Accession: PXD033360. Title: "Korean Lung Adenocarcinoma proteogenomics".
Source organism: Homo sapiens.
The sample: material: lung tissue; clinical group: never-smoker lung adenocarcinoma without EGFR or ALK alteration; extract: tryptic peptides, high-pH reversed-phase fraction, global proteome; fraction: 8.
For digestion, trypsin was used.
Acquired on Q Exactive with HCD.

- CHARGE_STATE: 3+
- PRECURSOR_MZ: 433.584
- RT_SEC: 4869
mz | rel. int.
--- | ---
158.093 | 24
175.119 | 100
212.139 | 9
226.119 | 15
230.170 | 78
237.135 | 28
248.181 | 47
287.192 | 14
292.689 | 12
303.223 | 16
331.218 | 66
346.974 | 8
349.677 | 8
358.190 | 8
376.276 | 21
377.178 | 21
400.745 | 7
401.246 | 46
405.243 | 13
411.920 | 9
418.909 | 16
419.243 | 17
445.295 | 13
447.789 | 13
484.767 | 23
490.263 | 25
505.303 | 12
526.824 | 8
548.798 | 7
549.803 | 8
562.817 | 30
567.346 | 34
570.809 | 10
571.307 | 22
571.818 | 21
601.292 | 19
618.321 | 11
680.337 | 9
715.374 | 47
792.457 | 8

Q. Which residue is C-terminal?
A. Arginine [R].

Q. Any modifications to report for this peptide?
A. Yes. Modification entry: a TMT 6/10/11-plex tag on the N-terminus.

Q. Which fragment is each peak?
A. 158.093 is y1-NH3, 175.119 is y1, 226.119 is internal PQ, 230.170 is tag ion, 292.689 is b3++, 303.223 is a1, 331.218 is b1, 349.677 is y6-NH3++, 358.190 is y6++, 377.178 is y3, 405.243 is b5++, 484.767 is y8++, 490.263 is y4, 505.303 is b7++, 562.817 is b8++, 567.346 is b3-NH3, 601.292 is y5-NH3, 618.321 is y5, 715.374 is y6, 792.457 is b5-NH3

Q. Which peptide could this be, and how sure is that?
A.
- (+229.16)-TPRPQLSDR, 99%

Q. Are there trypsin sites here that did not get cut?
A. Zero missed sites.

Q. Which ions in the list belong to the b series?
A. b1, b3, b5, b7 and b8.